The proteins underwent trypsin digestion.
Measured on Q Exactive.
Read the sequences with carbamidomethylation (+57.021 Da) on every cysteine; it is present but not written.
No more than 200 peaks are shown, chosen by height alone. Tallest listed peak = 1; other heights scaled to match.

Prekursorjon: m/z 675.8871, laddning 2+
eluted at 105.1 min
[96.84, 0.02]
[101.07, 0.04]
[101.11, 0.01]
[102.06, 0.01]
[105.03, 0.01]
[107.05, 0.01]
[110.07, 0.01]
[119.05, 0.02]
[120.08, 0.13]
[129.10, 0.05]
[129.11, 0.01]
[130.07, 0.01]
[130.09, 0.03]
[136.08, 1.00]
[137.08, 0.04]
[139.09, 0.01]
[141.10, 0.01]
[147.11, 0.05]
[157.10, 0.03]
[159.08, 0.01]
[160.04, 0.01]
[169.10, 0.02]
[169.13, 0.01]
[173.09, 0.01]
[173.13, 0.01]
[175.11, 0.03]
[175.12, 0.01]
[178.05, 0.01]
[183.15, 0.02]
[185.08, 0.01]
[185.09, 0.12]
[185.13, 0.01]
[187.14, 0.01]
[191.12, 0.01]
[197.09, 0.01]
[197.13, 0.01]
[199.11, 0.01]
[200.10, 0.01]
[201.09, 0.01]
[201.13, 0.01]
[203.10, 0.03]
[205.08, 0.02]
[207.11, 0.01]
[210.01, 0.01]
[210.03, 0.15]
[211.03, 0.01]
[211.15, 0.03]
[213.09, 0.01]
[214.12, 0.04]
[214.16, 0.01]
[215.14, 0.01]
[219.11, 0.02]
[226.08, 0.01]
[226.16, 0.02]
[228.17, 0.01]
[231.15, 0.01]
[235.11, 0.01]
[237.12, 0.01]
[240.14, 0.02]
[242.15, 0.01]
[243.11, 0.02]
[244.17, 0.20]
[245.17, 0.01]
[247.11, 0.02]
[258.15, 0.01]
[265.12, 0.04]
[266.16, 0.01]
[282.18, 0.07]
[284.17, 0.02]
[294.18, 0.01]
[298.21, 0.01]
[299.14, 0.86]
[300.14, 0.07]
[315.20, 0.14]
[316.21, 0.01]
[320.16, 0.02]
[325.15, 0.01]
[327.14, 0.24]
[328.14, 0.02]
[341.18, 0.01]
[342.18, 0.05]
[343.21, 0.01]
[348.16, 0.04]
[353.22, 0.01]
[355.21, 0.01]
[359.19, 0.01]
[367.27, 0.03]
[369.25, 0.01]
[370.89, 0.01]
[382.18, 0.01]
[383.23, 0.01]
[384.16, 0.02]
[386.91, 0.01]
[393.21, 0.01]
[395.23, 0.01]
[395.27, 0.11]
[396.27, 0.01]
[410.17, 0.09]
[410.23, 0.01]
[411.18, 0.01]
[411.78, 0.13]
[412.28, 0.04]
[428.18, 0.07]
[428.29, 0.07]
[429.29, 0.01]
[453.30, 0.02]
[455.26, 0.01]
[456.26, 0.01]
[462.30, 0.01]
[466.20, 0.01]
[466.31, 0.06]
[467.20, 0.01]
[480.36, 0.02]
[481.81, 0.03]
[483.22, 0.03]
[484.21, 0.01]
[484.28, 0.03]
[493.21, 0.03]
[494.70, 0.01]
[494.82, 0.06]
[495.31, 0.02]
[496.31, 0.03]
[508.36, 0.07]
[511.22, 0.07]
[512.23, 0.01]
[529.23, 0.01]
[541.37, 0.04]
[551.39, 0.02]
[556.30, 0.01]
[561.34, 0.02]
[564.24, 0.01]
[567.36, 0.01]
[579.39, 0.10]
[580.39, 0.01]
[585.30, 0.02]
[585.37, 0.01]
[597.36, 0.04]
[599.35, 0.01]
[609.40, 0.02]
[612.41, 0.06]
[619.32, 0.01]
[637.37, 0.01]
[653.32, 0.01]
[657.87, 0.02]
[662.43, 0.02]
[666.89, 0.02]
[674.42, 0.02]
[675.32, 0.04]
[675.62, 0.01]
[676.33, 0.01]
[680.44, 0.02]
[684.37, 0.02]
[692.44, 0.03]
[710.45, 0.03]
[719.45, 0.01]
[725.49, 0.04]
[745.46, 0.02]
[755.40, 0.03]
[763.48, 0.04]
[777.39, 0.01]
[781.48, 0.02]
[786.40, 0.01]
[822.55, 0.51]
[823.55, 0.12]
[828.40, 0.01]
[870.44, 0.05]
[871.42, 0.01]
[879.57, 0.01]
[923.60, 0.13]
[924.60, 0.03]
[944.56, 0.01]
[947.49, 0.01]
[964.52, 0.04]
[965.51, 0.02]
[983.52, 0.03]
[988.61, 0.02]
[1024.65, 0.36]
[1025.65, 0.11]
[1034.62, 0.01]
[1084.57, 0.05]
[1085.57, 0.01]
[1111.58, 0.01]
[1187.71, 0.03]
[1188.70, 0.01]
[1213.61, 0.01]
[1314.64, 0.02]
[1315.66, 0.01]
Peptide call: YYTTPLALIAPK, probability 99%
Mods: none
Chemical formula: C66H103N13O17
Precursor error: +0.1 ppm
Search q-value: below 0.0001
Matched peaks: 147.11 y(1) | 244.17 y(2) | 315.20 y(3) | 428.29 y(4) | 541.37 y(5) | 612.41 y(6) | 725.49 y(7) | 822.55 y(8) | 411.78 y(8)²⁺ | 923.60 y(9) | 462.30 y(9)²⁺ | 1024.65 y(10) | 1187.71 y(11) | 327.14 b(2) | 428.18 b(3) | 529.23 b(4) | 129.10 y(1)-H2O | 130.09 y(1)-NH3 | 226.16 y(2)-H2O | 453.30 y(9)-H2O²⁺ | 410.17 b(3)-H2O | 511.22 b(4)-H2O | 299.14 a(2) | 666.89 precursor-H2O²⁺ | 141.10 internal-AP-CO | 169.10 internal-AP | 175.11 internal-TT-CO | 183.15 internal-PL-CO | 185.09 internal-TT-H2O | 185.13 internal-LA | 199.11 internal-TP | 203.10 internal-TT | 211.15 internal-PL | 237.12 internal-YT-CO | 247.11 internal-YT-H2O | 265.12 internal-YT | 282.18 internal-PLA | 298.21 internal-LAL | 369.25 internal-ALIA | 383.23 internal-TPLA | 395.27 internal-PLAL | 579.39 internal-PLALIA | 101.11 immonium K | 136.08 immonium Y | 137.08 immonium Y iso1 | 245.17 y(2) iso1 | 300.14 a(2) iso1 | 316.21 y(3) iso1 | 328.14 b(2) iso1 | 396.27 internal-PLAL iso1 | 411.18 b(3)-H2O iso1 | 412.28 y(8)²⁺ iso1 | 429.29 y(4) iso1 | 512.23 b(4)-H2O iso1 | 580.39 internal-PLALIA iso1 | 823.55 y(8) iso1 | 924.60 y(9) iso1 | 1025.65 y(10) iso1